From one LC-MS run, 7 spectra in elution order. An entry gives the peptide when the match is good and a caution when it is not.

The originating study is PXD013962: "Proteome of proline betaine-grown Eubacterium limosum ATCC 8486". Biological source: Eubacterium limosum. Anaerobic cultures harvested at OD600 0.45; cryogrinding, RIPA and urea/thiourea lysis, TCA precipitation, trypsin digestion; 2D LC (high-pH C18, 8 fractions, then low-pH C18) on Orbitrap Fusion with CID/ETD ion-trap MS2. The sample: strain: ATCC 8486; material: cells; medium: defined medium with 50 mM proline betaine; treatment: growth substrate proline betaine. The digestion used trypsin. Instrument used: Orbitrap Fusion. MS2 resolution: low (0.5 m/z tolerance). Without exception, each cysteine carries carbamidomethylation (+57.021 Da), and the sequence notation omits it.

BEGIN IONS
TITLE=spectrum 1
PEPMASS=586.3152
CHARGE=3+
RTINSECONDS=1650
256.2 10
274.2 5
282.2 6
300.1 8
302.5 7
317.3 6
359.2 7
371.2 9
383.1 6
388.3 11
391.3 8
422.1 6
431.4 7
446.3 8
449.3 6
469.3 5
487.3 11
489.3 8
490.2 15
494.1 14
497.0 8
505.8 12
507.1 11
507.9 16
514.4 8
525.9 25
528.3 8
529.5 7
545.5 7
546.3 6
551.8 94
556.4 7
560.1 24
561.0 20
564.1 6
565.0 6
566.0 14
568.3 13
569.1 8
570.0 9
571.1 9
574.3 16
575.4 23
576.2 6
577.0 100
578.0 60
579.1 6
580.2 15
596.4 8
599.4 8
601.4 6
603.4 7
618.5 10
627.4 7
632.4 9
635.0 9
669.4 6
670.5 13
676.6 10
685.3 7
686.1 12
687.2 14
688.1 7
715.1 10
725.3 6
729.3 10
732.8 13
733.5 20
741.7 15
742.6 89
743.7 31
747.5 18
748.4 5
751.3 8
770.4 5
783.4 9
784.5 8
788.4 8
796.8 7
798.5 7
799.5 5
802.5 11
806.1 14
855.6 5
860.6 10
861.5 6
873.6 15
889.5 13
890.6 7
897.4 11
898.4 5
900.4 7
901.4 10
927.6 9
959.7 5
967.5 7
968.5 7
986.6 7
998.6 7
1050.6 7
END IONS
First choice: SSVPPGSSVVIEETIQK
ID confidence: 99%
Not ruled out: n/a
Neutral mass: 1755.924 Da
Order not fixed by the main ion series: S1-V3, P5-V9, I15-Q16
Interpreted peaks: 742.6 y14++, 747.5 y6, 806.1 b16++, 505.8 b11++, 897.4 b10, 388.3 y3, 860.6 y7, 676.6 b14-H2O++, 618.5 y5, 256.2 b3-H2O, 371.2 b4, 635.0 b13++, 489.3 y4, 798.5 b9, 861.5 y7 13C, 274.2 b3, 748.4 y6 13C, 898.4 b10 13C, 959.7 y8

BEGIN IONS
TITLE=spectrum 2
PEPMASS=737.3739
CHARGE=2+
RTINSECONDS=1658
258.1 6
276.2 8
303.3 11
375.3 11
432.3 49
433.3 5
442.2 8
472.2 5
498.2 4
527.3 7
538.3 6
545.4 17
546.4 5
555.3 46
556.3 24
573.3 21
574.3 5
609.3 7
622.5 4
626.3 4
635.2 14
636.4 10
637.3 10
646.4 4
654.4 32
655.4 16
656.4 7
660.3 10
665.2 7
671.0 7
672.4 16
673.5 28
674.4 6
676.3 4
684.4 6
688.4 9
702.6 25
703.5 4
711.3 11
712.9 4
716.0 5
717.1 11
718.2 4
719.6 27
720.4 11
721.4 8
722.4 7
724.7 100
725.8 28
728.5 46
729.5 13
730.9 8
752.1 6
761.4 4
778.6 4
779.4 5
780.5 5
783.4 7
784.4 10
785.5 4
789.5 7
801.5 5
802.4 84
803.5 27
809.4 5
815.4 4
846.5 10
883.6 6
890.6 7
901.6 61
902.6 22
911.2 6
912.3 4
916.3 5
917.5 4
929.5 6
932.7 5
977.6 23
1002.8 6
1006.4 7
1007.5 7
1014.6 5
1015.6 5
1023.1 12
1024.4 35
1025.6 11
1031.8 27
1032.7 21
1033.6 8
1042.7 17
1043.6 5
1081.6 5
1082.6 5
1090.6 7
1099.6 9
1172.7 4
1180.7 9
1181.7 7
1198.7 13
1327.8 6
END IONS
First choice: ETDNLVEQIGVEK
ID confidence: 99%
Not ruled out: n/a
Neutral mass: 1472.733 Da
Order not fixed by the main ion series: E1-T2, D3-N4, E12-K13
Interpreted peaks: 802.4 y7, 901.6 y8, 432.3 y4, 555.3 b5-H2O, 728.5 parent-H2O++, 654.4 b6-H2O, 673.5 y6, 803.5 y7 13C, 902.6 y8 13C, 573.3 b5, 1042.7 b9, 545.4 y5, 672.4 b6, 1198.7 b11, 375.3 y3, 784.4 b7-NH3, 1099.6 b10, 1180.7 b11-H2O, 442.2 b4-H2O, 276.2 y2, 783.4 b7-H2O, 258.1 y2-H2O, 883.6 y8-H2O, 674.4 y6 13C, 929.5 b8, 574.3 b5 13C, 801.5 b7, 1043.6 b9 13C, 1014.6 y9, 433.3 y4 13C, 546.4 y5 13C, 1081.6 b10-H2O, 622.5 y11++

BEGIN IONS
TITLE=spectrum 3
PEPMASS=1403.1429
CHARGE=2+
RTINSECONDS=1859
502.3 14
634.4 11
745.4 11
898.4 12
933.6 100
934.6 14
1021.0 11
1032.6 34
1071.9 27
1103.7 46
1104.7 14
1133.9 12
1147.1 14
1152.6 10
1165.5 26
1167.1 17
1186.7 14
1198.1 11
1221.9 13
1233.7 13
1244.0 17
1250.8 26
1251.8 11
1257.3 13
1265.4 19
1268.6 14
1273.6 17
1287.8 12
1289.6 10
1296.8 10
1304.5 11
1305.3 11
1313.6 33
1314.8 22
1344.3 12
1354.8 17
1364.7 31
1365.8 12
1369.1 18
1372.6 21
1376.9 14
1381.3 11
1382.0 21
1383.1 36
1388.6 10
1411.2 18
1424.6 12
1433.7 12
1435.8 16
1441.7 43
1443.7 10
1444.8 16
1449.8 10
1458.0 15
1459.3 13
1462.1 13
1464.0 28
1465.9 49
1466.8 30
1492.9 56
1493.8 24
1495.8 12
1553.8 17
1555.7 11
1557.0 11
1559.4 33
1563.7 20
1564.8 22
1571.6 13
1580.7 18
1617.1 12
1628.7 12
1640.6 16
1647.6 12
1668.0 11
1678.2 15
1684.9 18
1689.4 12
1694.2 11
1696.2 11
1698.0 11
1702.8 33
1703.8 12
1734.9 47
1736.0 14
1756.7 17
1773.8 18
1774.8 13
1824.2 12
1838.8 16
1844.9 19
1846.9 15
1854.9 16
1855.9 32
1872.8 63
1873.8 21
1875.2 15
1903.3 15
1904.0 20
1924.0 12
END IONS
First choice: VCYLDEYQGNAGANFAVSTENGGLGAK
ID confidence: 99%
Not ruled out: n/a
Neutral mass: 2804.271 Da
Order not fixed by the main ion series: V1-C2, Y3-Q8, G9-N10, S18-T19, E20-N21, G22-K27
Interpreted peaks: 933.6 y10, 1872.8 b17, 1492.9 y16, 1734.9 y19, 1103.7 y12, 1441.7 b13, 1032.6 y11, 1702.8 b15, 1313.6 b11, 1855.9 b17-NH3, 1364.7 y14, 1250.8 y13, 1493.8 y16 13C, 1314.8 b11 13C, 1564.8 y17 13C, 1873.8 b17 13C, 1563.7 y17, 1844.9 y20-H2O or a17, 1684.9 b15-H2O, 1773.8 b16, 1273.6 y25++, 1435.8 y15, 1854.9 b17-H2O, 502.3 y6, 934.6 y10 13C, 1104.7 y12 13C, 1736.0 y19 13C, 1233.7 y13-NH3, 1774.8 b16 13C, 1365.8 y14 13C, 1703.8 b15 13C, 1251.8 y13 13C, 745.4 y8, 1555.7 b14

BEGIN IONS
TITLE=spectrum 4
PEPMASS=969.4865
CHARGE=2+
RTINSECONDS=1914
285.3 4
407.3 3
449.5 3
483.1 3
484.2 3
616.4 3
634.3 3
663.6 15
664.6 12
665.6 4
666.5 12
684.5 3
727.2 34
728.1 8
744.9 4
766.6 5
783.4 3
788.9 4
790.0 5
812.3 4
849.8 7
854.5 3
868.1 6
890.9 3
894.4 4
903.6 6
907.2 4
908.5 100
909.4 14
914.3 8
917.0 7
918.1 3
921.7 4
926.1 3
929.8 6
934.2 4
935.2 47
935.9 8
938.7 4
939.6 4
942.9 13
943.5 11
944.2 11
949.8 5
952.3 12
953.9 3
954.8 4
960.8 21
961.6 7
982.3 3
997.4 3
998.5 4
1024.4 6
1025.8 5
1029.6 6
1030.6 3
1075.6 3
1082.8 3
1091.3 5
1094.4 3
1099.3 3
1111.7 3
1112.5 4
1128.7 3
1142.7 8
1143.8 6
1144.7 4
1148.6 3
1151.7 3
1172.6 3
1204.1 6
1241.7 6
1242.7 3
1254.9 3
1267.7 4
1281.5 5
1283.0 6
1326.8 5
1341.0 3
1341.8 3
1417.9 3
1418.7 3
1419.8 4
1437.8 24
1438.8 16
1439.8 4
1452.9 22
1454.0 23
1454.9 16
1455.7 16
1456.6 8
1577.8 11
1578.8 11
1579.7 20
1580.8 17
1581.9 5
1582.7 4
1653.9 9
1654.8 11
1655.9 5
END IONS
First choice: HFSEPVVIDTEGYGIFK
ID confidence: 60%
Not ruled out: HFSEPVVIDTEGYGLFK (confidence 30%)
Leucine and isoleucine cannot be told apart here.
Neutral mass: 1936.958 Da
Interpreted peaks, assuming the first: 1437.8 y13, 960.8 parent-H2O++, 1438.8 y13 13C, 666.5 y6-H2O, 1654.8 y15 13C, 1653.9 y15, 1142.7 y10, 1029.6 y9, 1241.7 y11, 1143.8 y10 13C, 1419.8 y13-H2O, 285.3 b2, 684.5 y6, 1242.7 y11 13C, 407.3 y3, 1030.6 y9 13C, 483.1 b4-H2O

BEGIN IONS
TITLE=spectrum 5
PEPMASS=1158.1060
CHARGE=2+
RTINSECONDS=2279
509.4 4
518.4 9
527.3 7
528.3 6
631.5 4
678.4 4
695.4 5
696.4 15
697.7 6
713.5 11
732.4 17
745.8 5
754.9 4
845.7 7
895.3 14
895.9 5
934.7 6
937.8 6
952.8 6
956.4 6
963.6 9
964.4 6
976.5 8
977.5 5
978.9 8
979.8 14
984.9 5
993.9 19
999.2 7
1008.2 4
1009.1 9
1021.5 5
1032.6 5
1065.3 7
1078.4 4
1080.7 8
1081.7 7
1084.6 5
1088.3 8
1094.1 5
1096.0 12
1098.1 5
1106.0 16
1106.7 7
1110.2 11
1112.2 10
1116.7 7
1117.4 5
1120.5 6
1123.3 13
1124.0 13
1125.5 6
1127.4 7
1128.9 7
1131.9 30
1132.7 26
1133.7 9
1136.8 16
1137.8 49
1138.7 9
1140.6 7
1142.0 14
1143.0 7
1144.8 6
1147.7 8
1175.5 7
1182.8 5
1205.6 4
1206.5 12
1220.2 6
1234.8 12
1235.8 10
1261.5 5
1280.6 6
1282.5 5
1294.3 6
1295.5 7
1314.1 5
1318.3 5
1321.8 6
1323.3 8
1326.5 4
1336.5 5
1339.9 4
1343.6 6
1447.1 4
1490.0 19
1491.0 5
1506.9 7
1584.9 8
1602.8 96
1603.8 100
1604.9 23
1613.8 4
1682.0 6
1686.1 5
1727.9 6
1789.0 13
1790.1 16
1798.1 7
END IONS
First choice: SVINLWPSSNQIMITLGAQDK
ID confidence: 99%
Not ruled out: n/a
Neutral mass: 2314.197 Da
Order not fixed by the main ion series: S1-L5, P7-I12, M13-I14, G17-K21
Interpreted peaks: 1603.8 y15 13C, 1602.8 y15, 732.4 y7, 1790.1 y16 13C, 696.4 b6-NH3, 895.3 y16++, 1789.0 y16, 713.5 b6, 518.4 y5, 1584.9 y15-H2O, 976.5 y9, 1080.7 b10-H2O, 527.3 b5, 1798.1 b16, 1321.8 b12-H2O, 977.5 y9 13C, 695.4 b6-H2O, 631.5 y6, 509.4 b5-H2O, 1339.9 b12

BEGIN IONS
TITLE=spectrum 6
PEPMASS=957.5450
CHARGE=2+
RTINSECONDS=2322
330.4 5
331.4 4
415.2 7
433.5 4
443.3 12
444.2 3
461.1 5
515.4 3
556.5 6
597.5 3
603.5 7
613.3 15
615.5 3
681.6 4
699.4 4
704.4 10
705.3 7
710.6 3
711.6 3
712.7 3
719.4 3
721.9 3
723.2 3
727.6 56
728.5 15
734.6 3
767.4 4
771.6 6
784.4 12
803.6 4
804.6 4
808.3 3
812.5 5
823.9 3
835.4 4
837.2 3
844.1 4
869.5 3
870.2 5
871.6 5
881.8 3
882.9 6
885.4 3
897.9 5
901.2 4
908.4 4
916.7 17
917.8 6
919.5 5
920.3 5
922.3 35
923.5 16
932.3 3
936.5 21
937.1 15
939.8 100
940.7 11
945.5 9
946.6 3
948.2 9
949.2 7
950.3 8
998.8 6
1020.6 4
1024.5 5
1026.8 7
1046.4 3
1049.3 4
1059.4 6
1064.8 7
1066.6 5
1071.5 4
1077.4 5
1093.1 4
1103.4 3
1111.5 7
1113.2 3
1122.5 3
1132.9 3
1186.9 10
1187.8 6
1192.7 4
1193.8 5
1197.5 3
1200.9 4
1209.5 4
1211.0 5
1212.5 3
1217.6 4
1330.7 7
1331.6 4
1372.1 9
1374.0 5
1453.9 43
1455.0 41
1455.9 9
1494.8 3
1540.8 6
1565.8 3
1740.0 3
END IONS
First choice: VFTIPGIGNVLVTSLNNR
ID confidence: 99%
Not ruled out: n/a
Neutral mass: 1913.075 Da
Order not fixed by the main ion series: V1-T3, P5-G6, G8-V10, S14-N17
Interpreted peaks: 727.6 y14++, 1453.9 y14, 1455.0 y14 13C, 916.7 y8, 443.3 b4-H2O, 784.4 y15++, 1186.9 y11, 704.4 y6, 603.5 y5, 1187.8 y11 13C, 917.8 y8 13C, 1193.8 b12-NH3, 767.4 b8-H2O, 803.6 y7, 1192.7 b12-H2O, 710.6 b7-H2O, 444.2 b4-H2O 13C, 1494.8 b15-NH3, 597.5 b6-H2O, 615.5 b6, 1740.0 b17

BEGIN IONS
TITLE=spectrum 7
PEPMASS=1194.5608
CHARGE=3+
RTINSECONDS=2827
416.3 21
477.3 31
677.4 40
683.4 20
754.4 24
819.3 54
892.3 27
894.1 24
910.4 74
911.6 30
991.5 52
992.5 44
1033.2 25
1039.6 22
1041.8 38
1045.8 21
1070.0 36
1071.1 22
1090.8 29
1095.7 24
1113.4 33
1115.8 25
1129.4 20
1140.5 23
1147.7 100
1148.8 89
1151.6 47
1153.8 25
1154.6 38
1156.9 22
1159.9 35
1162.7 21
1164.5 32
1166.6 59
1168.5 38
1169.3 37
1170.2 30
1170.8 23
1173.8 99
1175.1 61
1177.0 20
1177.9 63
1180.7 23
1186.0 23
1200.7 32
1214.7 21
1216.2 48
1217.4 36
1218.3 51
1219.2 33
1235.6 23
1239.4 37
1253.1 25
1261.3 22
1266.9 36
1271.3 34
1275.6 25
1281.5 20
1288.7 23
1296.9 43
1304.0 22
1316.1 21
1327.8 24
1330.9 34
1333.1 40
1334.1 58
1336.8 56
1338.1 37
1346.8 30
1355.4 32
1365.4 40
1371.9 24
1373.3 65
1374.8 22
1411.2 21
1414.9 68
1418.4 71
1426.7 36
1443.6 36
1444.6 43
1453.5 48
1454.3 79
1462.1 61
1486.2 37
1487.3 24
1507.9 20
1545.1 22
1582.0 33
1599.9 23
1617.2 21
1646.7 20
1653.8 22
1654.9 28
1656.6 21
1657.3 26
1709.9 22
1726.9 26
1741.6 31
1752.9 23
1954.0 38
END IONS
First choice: INAIAEAAGVECMLGCMAEESNIGVTAAASLGAAMK
ID confidence: 90%
Not ruled out: n/a
Neutral mass: 3580.661 Da
Order not fixed by the main ion series: I1-E6, G9-V10, C12-L14, C16-S21, N22-I23, S30-L31, A34-K36
Interpreted peaks: 1147.7 y13, 1148.8 y13 13C, 910.4 b10, 1414.9 y28++, 1373.3 b27-H2O++, 1336.8 y26++, 819.3 y9, 991.5 y11, 1218.3 b23++, 1453.5 b29++, 677.4 y7, 1041.8 y21++, 1486.2 y30++, 1443.6 b14, 1070.0 y22++, 1582.0 b32++, 477.3 y5, 1346.8 b26++, 911.6 b10 13C, 1090.8 y12, 754.4 b8, 1327.8 y26-H2O++, 1095.7 b21-H2O++, 1374.8 y15, 1039.6 b11, 1617.2 b33++, 683.4 b7